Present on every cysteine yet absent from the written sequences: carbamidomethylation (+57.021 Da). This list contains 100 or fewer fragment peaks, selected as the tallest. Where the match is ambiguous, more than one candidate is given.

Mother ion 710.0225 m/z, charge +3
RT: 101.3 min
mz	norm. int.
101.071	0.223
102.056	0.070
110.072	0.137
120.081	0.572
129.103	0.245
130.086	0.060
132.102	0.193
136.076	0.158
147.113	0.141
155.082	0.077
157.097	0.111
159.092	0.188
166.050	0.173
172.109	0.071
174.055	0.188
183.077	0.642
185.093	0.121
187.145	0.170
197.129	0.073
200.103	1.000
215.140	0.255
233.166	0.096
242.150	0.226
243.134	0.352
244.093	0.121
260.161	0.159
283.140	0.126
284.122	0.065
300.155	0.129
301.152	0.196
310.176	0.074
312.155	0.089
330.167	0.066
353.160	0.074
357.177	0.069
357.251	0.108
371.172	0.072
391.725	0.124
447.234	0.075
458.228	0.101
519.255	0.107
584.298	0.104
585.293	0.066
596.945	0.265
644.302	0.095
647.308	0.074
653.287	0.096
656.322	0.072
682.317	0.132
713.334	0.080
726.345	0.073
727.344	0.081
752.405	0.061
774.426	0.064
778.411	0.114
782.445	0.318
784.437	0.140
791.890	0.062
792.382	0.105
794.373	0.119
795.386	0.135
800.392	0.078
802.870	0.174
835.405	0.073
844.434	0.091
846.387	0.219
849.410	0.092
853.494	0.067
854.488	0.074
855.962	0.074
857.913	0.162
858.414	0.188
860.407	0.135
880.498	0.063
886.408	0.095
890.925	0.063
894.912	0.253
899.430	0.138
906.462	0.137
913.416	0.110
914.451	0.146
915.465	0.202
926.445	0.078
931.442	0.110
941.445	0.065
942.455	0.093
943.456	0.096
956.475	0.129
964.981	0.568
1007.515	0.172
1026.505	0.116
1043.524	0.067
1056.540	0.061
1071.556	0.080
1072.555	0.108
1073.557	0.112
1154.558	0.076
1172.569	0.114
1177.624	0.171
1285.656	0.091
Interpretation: AQTLDQWLEQHKGDFAQL - 0.99
Mods: none
Calculated mass: 2127.0385 Da
Intensity explained: 53%
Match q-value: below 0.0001
Species: Mus musculus
Stretches of unproven order: A1-Q2, Q6-W7, K12-F15
Explained peaks: 101.071 imm Q, 102.056 imm E, 110.072 imm H, 120.081 imm F, 132.102 y1+, 159.092 imm W, 172.109 a2+, 183.077 b2-NH3+, 187.145 TL-CO internal, 197.129 TL-H2O internal, 200.103 b2+, 215.140 TL internal, 242.150 y2-H2O+, 243.134 y2-NH3+, 244.093 DQ internal, 260.161 y2+, 283.140 b3-H2O+, 284.122 b3-NH3+, 301.152 b3+, 312.155 TLD-H2O internal, 330.167 TLD internal, 357.177 LDQ internal, 458.228 QTLD internal, 778.411 y7+, 791.890 y13-NH3++, 800.392 y13++, 849.410 y14-NH3++, 857.913 y14++, 858.414 y14++ M+1, 890.925 b15-NH3++, 899.430 b15++, 914.451 y15++, 915.465 y8+, 926.445 b16-NH3++, 956.475 b8+, 964.981 y16++, 1026.505 y9-NH3+, 1043.524 y9+, 1154.558 y10-H2O+, 1172.569 y10+, 1285.656 y11+

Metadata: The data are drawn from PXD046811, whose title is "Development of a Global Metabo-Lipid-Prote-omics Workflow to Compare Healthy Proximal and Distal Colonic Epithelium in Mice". The sample is from Mus musculus. Sample details: genotype: wild type; health: healthy. Peptides were produced with trypsin as the protease. Fragment spectra were generated by HCD and measured on Q Exactive HF-X.